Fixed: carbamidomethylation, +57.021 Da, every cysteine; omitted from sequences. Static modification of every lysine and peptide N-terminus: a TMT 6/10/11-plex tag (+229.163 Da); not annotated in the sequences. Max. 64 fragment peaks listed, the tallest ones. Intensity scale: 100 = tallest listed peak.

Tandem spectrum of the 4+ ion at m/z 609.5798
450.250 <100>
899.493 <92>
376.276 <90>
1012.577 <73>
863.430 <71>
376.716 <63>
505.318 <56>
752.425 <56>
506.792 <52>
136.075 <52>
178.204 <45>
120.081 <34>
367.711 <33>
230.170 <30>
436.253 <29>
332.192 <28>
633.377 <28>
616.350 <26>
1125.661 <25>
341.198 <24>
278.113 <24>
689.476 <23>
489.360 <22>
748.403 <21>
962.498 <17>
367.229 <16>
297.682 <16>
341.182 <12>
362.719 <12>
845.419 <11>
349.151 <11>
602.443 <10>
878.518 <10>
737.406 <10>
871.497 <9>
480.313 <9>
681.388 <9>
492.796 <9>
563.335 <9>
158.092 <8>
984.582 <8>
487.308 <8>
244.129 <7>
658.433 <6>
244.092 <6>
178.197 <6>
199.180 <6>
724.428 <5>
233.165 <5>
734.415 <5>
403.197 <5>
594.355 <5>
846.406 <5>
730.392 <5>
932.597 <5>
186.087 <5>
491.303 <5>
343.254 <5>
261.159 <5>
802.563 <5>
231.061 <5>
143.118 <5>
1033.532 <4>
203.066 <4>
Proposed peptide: HINSAFLIYNAVDDQEK
Confidence in the match: 0.99
Mods: only the fixed ones
Elemental formula: C104[13C]8H173N25[15N]2O33
Monoisotopic mass: 2434.2898 Da
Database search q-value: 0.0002
Protein match: Acetyl-coenzyme A thioesterase (Acot12, Q9DBK0)
Protein positions: 281-297
Explained peaks:
* 450.250 = b6^2
* 899.493 = b6
* 376.276 = y1
* 1012.577 = b7
* 863.430 = y5
* 376.716 = b5^2
* 505.318 = y2
* 752.425 = b5
* 506.792 = b7^2
* 136.075 = imm. Y
* 120.081 = imm. F
* 367.711 = b5-H2O^2
* 230.170 = intact tag
* 332.192 = b4-H2O^2
* 633.377 = y3
* 616.350 = y3-NH3
* 1125.661 = b8
* 341.198 = b4^2
* 278.113 = internal YN
* 748.403 = y4
* 962.498 = y6
* 367.229 = b1
* 297.682 = b3^2
* 845.419 = y5-H2O
* 349.151 = internal YNA
* 737.406 = b11^2
* 871.497 = a6
* 480.313 = b2
* 681.388 = b4
* 563.335 = b8^2
* 158.092 = internal NA-CO
* 984.582 = a7
* 487.308 = y2-H2O
* 244.092 = internal DQ
* 724.428 = a5
* 233.165 = internal FL-CO
* 734.415 = b5-H2O
* 594.355 = b3
* 846.406 = y5-NH3
* 730.392 = y4-H2O
* 186.087 = internal NA
* 261.159 = internal FL
* 231.061 = internal DD
* 1033.532 = y7
* 203.066 = internal DD-CO

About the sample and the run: Sample species: Mus musculus. Experimental condition: run type: fraction series; material: liver; genotype: Hlcs floxed; time: 24 h fasted; tmt mix: eGFP-injected control and iCre-injected Hlcs liver knockout; fraction: 7. Cleavage enzyme: trypsin. Setup: Orbitrap Fusion Lumos, HCD.